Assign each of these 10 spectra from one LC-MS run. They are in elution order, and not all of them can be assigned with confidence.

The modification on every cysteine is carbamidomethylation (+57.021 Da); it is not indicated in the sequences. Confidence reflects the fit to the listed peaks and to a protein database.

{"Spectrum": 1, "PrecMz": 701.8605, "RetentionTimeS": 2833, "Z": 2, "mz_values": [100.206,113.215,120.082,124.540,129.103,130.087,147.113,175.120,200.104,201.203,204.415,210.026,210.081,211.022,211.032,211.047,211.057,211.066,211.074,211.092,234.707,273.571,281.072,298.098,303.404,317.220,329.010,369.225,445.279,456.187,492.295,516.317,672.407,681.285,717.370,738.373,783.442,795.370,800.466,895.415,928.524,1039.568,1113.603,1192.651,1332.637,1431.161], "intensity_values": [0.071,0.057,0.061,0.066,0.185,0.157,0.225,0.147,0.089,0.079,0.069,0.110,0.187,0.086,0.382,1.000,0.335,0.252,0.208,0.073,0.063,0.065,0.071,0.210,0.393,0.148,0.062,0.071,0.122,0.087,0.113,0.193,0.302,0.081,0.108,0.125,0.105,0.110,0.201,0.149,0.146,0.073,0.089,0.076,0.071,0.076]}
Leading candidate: GSGSGQQQGVAQAVK as its M+1 isotope
How sure: 99%
Alternatives: none found
Matched intensity: 27%
Assignments: 672.407 (y7), 147.113 (y1), 800.466 (y8), 516.317 (y5), 129.103 (y1-H2O), 130.087 (y1-NH3), 317.220 (y3), 928.524 (y9), 445.279 (y4), 783.442 (y8-NH3), 1113.603 (y11), 456.187 (b6-H2O)

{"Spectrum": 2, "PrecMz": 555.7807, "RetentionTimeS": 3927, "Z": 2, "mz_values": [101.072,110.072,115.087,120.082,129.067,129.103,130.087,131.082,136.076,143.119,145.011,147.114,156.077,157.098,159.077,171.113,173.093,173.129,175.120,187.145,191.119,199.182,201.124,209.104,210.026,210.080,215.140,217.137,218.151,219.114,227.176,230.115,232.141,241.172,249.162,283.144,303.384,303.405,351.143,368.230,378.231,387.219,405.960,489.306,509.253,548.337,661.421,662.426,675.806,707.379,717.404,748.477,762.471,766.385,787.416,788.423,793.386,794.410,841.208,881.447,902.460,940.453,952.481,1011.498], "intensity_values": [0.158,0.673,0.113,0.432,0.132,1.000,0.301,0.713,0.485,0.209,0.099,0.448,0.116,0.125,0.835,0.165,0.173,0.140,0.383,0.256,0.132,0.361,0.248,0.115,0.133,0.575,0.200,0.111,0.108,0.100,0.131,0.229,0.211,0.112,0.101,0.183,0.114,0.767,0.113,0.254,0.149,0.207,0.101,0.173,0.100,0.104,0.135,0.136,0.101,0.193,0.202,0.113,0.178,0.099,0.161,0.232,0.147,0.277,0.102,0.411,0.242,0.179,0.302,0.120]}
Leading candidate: SAASSSMASLAK
How sure: 99%
Alternatives: none found
Matched intensity: 34%
Specificity: one end was not made by the enzyme
Assignments: 129.103 (y1-H2O), 159.077 (b2), 131.082 (a2), 147.114 (y1), 881.447 (y9), 952.481 (y10), 130.087 (y1-NH3), 794.410 (y8), 201.124 (y2-NH3), 230.115 (b3), 707.379 (y7), 489.306 (y5), 218.151 (y2)

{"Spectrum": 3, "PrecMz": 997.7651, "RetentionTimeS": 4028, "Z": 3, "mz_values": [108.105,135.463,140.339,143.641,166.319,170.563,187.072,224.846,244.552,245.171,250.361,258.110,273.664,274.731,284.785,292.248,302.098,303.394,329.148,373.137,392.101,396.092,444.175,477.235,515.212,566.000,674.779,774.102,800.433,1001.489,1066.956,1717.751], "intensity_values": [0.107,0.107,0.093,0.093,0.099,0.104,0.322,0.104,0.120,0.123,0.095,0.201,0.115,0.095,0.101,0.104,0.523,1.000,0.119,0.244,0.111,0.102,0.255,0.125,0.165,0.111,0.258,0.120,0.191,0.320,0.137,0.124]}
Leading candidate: DADAAASGTVATDSDTTTDNDKNFENSEK as its M+1 isotope
How sure: 45%
Alternatives: DADAAASGTVATDSDTTTDN[Deamidated]DKNFENSEK - 5%; DADAAASGTVATDSDTTTDNDKN[Deamidated]FENSEK - 5%
Either deamidation, or the instrument picked a heavier isotope.
Assignments (best match): 302.098 (b3), 187.072 (b2), 444.175 (b5), 373.137 (b4), 258.110 (internal-ADA), 515.212 (b6), 477.235 (y4), 329.148 (internal-ADAA)

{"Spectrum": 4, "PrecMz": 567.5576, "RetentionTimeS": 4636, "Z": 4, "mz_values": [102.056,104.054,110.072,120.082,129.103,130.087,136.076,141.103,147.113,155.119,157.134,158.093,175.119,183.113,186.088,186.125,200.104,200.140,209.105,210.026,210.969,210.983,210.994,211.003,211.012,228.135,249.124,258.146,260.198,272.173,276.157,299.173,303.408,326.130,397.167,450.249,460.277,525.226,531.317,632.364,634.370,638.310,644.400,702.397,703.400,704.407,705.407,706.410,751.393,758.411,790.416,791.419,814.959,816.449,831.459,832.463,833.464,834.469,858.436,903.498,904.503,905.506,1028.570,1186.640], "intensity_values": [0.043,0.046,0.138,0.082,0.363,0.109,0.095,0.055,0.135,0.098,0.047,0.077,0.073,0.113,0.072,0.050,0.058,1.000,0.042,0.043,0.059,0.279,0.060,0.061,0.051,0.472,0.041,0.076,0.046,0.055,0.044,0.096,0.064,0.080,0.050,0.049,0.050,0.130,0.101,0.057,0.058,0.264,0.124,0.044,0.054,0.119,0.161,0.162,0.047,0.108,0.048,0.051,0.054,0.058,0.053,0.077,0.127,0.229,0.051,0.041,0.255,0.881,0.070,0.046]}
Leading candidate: MGHAGAIISGGKGGANDKIAALEK as its M+1 isotope
How sure: 90%
Alternatives: none found
Matched intensity: 27%
Assignments: 129.103 (y1-H2O), 638.310 (b7), 110.072 (immonium H), 147.113 (y1), 525.226 (b6), 644.400 (y6), 130.087 (y1-NH3), 758.411 (y16 2+), 531.317 (y5), 326.130 (b3), 258.146 (y2-H2O), 186.088 (internal-GGA), 200.104 (internal-AGA), 814.959 (y17 2+), 460.277 (y4), 397.167 (b4), 751.393 (b8), 1186.640 (y12), 104.054 (immonium M), 276.157 (y2), 102.056 (immonium E)

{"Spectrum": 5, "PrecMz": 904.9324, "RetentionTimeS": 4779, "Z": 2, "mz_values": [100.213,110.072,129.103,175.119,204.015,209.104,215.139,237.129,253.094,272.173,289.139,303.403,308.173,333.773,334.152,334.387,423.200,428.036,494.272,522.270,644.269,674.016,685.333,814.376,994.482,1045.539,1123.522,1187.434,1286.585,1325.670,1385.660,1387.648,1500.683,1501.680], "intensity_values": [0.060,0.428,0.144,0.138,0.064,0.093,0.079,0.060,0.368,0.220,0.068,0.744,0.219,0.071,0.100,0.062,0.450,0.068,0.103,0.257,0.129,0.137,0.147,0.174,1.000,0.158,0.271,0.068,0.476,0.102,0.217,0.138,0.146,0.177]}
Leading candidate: VAHDVYEPGQLCYTR as its M+1 isotope
How sure: 90%
Alternatives: none found
Matched intensity: 65%
Assignments: 994.482 (y8), 1286.585 (y10), 423.200 (b4), 110.072 (immonium H), 253.094 (internal-HD), 1123.522 (y9), 522.270 (b5), 308.173 (b3), 1385.660 (y11), 1501.680 (y12 M+1), 814.376 (b7), 685.333 (b6), 1500.683 (y12), 175.119 (y1), 494.272 (a5), 209.104 (internal-AH)

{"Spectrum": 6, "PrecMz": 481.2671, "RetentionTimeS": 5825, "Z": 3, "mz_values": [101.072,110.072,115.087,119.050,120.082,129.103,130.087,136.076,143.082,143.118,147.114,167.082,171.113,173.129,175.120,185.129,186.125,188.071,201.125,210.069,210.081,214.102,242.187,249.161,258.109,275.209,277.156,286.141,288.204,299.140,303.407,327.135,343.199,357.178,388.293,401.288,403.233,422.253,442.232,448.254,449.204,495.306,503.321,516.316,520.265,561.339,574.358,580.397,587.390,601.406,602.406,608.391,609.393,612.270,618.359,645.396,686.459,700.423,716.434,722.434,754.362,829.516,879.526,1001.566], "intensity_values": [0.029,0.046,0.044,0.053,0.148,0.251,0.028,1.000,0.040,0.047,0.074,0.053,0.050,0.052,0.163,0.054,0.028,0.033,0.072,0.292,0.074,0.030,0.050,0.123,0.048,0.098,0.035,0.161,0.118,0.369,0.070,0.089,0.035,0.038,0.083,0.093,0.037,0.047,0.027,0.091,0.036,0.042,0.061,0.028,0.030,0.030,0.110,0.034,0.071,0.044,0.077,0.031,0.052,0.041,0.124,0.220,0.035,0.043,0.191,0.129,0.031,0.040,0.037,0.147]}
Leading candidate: YYIGDLAAADIKK as its M+1 isotope
How sure: 99%
Alternatives: none found
Matched intensity: 59%
Assignments: 136.076 (immonium Y), 299.140 (a2), 129.103 (y1-H2O), 645.396 (y6), 716.434 (y7), 286.141 (internal-IGD), 1001.566 (y10), 249.161 (internal-YI-CO), 574.358 (y5), 275.209 (y2), 327.135 (b2), 388.293 (y3), 147.114 (y1), 503.321 (y4), 185.129 (internal-LA), 242.187 (internal-IK), 171.113 (internal-IG), 258.109 (internal-AAD), 143.118 (internal-IG-CO), 115.087 (internal-AA-CO), 612.270 (b5), 829.516 (y8), 143.082 (internal-AA), 357.178 (internal-GDLA), 449.204 (internal-YIGD), 277.156 (internal-YI), 130.087 (y1-NH3)

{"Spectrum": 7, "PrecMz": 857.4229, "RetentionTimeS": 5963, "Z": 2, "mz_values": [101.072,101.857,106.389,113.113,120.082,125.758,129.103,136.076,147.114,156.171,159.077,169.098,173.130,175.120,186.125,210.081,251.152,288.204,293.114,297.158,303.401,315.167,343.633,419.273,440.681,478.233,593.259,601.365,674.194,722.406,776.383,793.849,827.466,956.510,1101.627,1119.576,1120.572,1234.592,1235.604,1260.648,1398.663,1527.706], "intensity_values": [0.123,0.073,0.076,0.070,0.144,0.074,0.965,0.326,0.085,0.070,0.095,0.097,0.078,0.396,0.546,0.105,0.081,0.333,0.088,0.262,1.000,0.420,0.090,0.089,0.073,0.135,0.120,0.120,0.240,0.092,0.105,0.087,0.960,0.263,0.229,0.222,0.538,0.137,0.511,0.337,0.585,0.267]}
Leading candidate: GKEYDYEPELAELR as its M+2 isotope
How sure: 99%
Alternatives: none found
Matched intensity: 51%
Assignments: 827.466 (y7), 186.125 (b2), 1120.572 (y9 M+1), 1235.604 (y10 M+1), 315.167 (b3), 175.120 (y1), 288.204 (y2), 136.076 (immonium Y), 956.510 (y8), 297.158 (b3-H2O), 1119.576 (y9), 1234.592 (y10), 478.233 (b4), 593.259 (b5), 601.365 (y5), 169.098 (b2-NH3), 293.114 (internal-EY)

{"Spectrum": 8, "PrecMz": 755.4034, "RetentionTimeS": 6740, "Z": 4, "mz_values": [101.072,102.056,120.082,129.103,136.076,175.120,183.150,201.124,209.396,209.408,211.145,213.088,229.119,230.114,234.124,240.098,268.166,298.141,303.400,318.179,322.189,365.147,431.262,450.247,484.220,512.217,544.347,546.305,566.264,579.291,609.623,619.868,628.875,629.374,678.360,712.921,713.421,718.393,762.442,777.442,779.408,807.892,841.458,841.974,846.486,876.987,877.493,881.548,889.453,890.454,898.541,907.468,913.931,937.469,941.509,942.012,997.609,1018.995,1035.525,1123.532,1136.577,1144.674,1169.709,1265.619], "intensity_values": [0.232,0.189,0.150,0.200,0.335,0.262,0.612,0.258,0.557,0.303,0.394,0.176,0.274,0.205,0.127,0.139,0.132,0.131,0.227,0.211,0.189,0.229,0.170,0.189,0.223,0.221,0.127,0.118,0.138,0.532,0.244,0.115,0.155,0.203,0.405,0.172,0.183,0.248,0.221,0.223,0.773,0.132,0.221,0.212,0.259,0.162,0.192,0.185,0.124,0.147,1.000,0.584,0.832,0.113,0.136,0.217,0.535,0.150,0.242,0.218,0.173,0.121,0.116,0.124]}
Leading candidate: RFLEATKPLLSPAEQAETQQTVEQFR as its M+1 isotope
How sure: 99%
Alternatives: none found
Matched intensity: 42%
Assignments: 779.408 (y6), 907.468 (y7), 579.291 (y4), 678.360 (y5), 175.120 (y1), 846.486 (b7), 718.393 (b6), 1035.525 (y8), 101.072 (immonium Q), 777.442 (b14 2+), 942.012 (b17 2+ M+1), 629.374 (b11 2+ M+1), 877.493 (b16 2+ M+1), 102.056 (immonium E), 322.189 (y2), 450.247 (y3), 713.421 (b13 2+ M+1), 1136.577 (y9), 712.921 (b13 2+), 876.987 (b16 2+), 628.875 (b11 2+), 120.082 (immonium F), 890.454 (y7-H2O M+1), 941.509 (b17 2+), 298.141 (internal-PAE), 1265.619 (y10), 889.453 (y7-H2O), 546.305 (b4), 1169.709 (b10), 619.868 (b11-H2O 2+)

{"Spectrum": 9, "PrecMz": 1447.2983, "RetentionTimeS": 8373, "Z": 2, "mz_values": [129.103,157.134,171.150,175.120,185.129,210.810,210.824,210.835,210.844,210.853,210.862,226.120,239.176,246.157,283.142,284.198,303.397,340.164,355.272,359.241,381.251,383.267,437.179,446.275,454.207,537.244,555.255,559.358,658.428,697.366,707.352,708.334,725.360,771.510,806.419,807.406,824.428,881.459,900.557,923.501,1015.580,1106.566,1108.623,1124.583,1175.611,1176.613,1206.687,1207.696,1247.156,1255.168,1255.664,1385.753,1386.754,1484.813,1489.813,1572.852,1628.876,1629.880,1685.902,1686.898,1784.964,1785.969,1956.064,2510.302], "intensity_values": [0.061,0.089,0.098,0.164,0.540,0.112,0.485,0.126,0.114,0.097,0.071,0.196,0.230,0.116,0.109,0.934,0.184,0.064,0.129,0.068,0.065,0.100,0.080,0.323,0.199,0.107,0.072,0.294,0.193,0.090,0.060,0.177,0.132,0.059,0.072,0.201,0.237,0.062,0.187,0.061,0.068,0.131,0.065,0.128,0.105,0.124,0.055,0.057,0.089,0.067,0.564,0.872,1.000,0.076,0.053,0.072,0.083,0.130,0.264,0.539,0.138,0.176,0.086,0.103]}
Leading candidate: LAVVPQGGNTGLVGGSVPICDEIVLSLAR as its M+2 isotope
How sure: 70%
Alternatives: LAVVPQGGN[Deamidated]TGLVGGSVPICDEIVLSLAR as its M+1 isotope - 25%
Either deamidation, or the instrument picked a heavier isotope.
Assignments (best match): 1386.754 (y12 M+1), 284.198 (b3), 1385.753 (y12), 1255.664 (y25 2+ M+1), 185.129 (b2), 1686.898 (y16 M+1), 446.275 (y4), 559.358 (y5), 1685.902 (y16), 454.207 (internal-PQGGN), 226.120 (internal-PQ), 658.428 (y6), 900.557 (y8), 1785.969 (y17 M+1), 175.120 (y1), 1784.964 (y17), 1629.880 (y15 M+1), 355.272 (a4), 1176.613 (y10 M+1), 246.157 (y2), 283.142 (internal-PQG), 1175.611 (y10), 383.267 (b4), 157.134 (a2), 1628.876 (y15), 1484.813 (y13), 555.255 (internal-PQGGNT), 1015.580 (y9), 359.241 (y3), 1255.168 (y25 2+), 340.164 (internal-PQGG), 771.510 (y7), 1207.696 (b13 M+1), 1206.687 (b13), 1489.813 (b17-NH3)

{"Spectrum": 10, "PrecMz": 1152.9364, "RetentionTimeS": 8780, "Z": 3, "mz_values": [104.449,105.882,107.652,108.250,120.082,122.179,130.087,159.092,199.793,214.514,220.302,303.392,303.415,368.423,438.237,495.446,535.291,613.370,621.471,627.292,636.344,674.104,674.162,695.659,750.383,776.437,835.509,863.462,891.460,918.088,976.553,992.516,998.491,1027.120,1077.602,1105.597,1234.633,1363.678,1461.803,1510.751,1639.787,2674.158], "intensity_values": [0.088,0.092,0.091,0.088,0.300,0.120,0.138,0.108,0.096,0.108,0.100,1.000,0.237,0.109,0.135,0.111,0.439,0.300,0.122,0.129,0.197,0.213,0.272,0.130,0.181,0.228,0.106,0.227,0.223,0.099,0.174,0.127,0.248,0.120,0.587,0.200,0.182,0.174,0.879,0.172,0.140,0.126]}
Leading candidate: REITIYDTIEEFEQNLPSTVTLLNTPFGSK as its M+1 isotope
How sure: 80%
Alternatives: REITIYDTIEEFEQN[Deamidated]LPSTVTLLNTPFGSK - 15%; REITIYDTIEEFEQ[Deamidated]NLPSTVTLLNTPFGSK - 5%
Either deamidation, or the instrument picked a heavier isotope.
Assignments (best match): 1461.803 (y14), 1077.602 (y10), 535.291 (y5), 613.370 (b5), 120.082 (immonium F), 776.437 (b6), 863.462 (y8), 891.460 (b7), 1105.597 (b9), 636.344 (y6), 1234.633 (b10), 750.383 (y7), 1363.678 (b11), 976.553 (y9), 1510.751 (b12), 1639.787 (b13), 130.087 (y1-NH3), 438.237 (y4), 992.516 (b8)

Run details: The material is from Drosophila melanogaster. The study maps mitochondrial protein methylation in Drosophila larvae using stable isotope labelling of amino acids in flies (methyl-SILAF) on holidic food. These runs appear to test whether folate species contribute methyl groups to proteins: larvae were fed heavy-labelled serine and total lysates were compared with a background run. The sample was digested using trypsin. The peptide ions were fragmented by HCD.